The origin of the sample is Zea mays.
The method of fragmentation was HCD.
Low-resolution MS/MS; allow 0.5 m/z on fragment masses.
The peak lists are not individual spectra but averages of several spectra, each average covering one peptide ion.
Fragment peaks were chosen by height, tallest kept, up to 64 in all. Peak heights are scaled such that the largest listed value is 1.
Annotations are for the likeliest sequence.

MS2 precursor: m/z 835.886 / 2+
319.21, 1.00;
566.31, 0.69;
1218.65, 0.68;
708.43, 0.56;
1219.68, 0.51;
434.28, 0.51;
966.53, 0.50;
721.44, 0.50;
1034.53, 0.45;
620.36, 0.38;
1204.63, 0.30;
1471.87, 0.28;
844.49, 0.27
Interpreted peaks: 319.21 = y3 +N[+0.9840]GK, 434.28 = y4 +D, 620.36 = y5 +W, 721.44 = y6 +T, 1034.53 = y9 +ALE, 1204.63 = y11 +VA, 566.31 = b5, 708.43 = b7 +AA
Interpretation: HAEEVAALETWDN[+0.9840]GK [near certain, 99%]
Modified residues: deamidation on N13 | Calculated mass: 1669.7584 Da | Intensity explained: 66% | Backbone bonds with an ion: 8 of 14